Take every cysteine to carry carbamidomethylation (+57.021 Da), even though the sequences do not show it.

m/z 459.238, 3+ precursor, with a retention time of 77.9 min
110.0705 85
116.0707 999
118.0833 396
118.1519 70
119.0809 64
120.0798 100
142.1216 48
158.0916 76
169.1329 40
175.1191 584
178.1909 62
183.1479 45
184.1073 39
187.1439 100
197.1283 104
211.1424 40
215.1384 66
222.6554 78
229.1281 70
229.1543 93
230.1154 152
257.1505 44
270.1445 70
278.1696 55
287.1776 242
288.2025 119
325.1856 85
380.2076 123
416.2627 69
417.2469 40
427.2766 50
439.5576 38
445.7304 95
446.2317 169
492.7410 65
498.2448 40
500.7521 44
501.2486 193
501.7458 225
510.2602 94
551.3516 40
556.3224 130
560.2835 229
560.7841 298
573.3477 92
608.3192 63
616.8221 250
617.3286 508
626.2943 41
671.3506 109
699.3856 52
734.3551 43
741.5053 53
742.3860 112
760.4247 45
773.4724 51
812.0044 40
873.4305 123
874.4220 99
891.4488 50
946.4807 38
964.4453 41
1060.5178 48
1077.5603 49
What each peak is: a1 at 116.07 | y1-17 at 158.09 | y1 at 175.12 | int. LT-28 at 187.14 | int. LT-18 at 197.13 | int. LT at 215.14 | y3^2 at 222.66 | a2 at 229.15 | int. TQ at 230.12 | b2 at 257.15 | y4-18^2 at 278.17 | y4^2 at 287.18 | y6^2 at 380.21 | y3-17 at 427.28 | y7^2 at 445.73 | y8-18^2 at 500.75 | y8-17^2 at 501.25 | y8-17^2 13C at 501.75 | y4-17 at 556.32 | y9^2 at 560.28 | y9^2 13C at 560.78 | y4 at 573.35 | y10^2 at 616.82 | y5-17 at 671.35 | y6-17 at 742.39 | y7-17 at 873.43
Leading candidate: (+28.03)-DLTQMADELRR
Estimated confidence: high, 90%
Mods: dimethylation on the N-terminus | Chemical formula: C56H98N18O20S | Monoisotopic mass: 1374.6925 Da | Share of listed intensity explained: 60% | Backbone bonds with an ion: 7 of 10 | Protein's organism: Mus musculus | Measured neutral mass: 1374.692 Da | Stretches of unproven order: T3-Q4, A6-D7, L9-R10

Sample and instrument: The sample comes from Mus musculus. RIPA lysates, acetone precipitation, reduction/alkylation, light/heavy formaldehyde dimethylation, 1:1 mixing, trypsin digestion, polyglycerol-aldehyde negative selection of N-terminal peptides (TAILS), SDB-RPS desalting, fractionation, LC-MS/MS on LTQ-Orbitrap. Conditions of this sample: strain: C57BL/6; material: primary cortical neurons (embryonic, 7 days in vitro); medium: neurobasal medium with B27; extract: N-terminal peptide enrichment (TAILS); fraction: fraction 2. Proteolytic enzyme: trypsin. Which instrument and fragmentation? LTQ Orbitrap and HCD.